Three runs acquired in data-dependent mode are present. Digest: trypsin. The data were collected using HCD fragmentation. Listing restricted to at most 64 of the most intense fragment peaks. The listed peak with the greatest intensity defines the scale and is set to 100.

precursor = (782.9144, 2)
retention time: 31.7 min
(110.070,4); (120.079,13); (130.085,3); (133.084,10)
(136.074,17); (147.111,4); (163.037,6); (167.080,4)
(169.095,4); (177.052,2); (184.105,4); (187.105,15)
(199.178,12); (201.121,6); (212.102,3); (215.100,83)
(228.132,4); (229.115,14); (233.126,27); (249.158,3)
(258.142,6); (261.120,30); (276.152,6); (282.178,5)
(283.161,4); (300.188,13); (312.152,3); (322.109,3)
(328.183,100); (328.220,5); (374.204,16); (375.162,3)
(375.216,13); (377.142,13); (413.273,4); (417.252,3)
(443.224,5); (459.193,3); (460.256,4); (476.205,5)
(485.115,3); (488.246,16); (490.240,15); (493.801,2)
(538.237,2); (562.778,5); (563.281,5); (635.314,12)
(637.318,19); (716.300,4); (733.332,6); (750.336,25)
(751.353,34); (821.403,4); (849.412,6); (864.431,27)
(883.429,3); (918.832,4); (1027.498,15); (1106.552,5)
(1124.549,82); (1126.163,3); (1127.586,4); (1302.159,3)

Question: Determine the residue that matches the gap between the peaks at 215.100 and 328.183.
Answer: Observed 113.083, residue mass 113.084, matched to leucine or isoleucine (L/I).

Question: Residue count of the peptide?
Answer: 13 residues long.

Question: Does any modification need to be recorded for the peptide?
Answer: No, none.

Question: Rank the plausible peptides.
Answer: VDLLPYLNFDVEK
Confidence in the match: confident, 99%

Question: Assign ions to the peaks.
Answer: 147.111 y1 +K, 276.152 y2 +E, 375.216 y3 +V, 490.240 y4 +D, 637.318 y5 +F, 751.353 y6 +N, 864.431 y7 +L, 1027.498 y8 +Y, 1124.549 y9 +P, 562.778 y9^2, 215.100 b2 +VD, 328.183 b3 +L, 130.085 y1-17, 258.142 y2-18, 187.105 a2, 300.188 a3, 201.121 int DL-28, 228.132 int LN, 229.115 int DL, 233.126 int PY-28, 261.120 int PY, 374.204 int LPY, 377.142 int NFD, 476.205 int NFDV, 488.246 int PYLN, 635.314 int PYLNF, 750.336 int PYLNFD, 120.079 F immonium, 136.074 Y immonium, 563.281 y9^2+i

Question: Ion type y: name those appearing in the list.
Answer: y1, y2, y3, y4, y5, y6, y7, y8 and y9.

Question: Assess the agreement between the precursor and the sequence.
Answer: The calculated m/z comes out at 782.9165, for an error of -2.7 ppm.